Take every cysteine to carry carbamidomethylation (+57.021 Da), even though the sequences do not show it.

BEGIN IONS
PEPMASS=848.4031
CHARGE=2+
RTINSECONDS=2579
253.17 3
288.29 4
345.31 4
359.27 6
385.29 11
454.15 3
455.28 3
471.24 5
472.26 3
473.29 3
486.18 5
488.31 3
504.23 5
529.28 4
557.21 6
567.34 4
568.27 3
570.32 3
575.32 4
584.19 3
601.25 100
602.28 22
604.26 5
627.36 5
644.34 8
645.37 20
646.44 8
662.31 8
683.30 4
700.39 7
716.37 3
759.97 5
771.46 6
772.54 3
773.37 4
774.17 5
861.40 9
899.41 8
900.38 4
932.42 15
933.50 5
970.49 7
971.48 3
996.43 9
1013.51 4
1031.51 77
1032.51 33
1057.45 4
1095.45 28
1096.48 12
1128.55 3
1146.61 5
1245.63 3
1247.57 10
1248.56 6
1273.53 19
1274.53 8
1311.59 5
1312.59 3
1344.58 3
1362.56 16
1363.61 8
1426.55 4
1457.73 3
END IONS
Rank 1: IRDTDVAQASSEM[Oxidation]TR (confidence 0.99)
Mods: oxidation on M13; Formula: C66H114N22O28S; Precursor mass error: +1.3 ppm; Explained intensity: 46%; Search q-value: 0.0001; Neutral mass: 1694.792 Da; Order not shown by the fragments: I1-R2, S11-E12, M13-R15
Interpreted peaks:
* 253.17 = b2-NH3
* 385.29 = b3
* 486.18 = b4
* 584.19 = b5-NH3
* 601.25 = b5
* 602.28 = b5 iso1
* 683.30 = b6-NH3
* 700.39 = b6
* 771.46 = b7
* 772.54 = b7 iso1
* 899.41 = b8
* 900.38 = b8 iso1
* 970.49 = b9
* 971.48 = b9 iso1
* 996.43 = y9
* 1057.45 = b10
* 1095.45 = y10
* 1096.48 = y10 iso1
* 1245.63 = a12
* 1273.53 = b12
* 1274.53 = b12 iso1
* 1311.59 = y12
* 1312.59 = y12 iso1
* 1426.55 = y13

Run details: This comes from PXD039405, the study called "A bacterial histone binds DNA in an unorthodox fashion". The sample: organism: Bdellovibrio bacteriovorus; material: cells; extract: sucrose gradient top fraction (soluble cytosolic proteins); method: LTQ Orbitrap Velos, CID, 120 min stepped gradient. The peptides come from proteins digested with trypsin. The method of fragmentation was CID. The fragment scans are low resolution (about ±0.5 m/z).